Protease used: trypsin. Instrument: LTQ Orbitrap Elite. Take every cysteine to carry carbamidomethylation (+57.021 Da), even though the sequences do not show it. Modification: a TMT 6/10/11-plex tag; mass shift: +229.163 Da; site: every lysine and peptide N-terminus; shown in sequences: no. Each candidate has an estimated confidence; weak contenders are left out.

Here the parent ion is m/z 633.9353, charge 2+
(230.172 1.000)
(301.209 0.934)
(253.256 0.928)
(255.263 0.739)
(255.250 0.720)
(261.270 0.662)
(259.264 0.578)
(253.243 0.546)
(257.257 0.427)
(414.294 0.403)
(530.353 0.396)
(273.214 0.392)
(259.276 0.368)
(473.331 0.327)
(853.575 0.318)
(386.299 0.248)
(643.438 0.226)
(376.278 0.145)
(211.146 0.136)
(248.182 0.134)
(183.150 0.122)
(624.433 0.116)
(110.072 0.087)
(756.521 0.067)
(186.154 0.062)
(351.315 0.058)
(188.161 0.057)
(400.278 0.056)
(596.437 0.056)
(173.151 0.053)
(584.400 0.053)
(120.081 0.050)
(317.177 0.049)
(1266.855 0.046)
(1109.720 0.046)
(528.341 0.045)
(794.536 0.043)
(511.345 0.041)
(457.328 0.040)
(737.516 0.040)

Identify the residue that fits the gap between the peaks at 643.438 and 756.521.
A difference of 113.083 is observed; it matches leucine or isoleucine (L/I), residue mass 113.084.

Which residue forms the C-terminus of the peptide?
Residue: lysine (K).

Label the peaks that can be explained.
m/z 376.28: y1
m/z 473.33: y2
m/z 530.35: y3
m/z 643.44: y4
m/z 756.52: y5
m/z 853.58: y6
m/z 301.21: b1
m/z 414.29: b2
m/z 511.35: b3
m/z 624.43: b4
m/z 737.52: b5
m/z 794.54: b6
m/z 273.21: a1
m/z 386.30: a2
m/z 596.44: a4
m/z 1266.86: precursor
m/z 230.17: intact tag

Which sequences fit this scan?
AIPLLGPK
Conf.: 99%

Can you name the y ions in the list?
y1, y2, y3, y4, y5 and y6.

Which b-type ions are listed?
b1, b2, b3, b4, b5 and b6.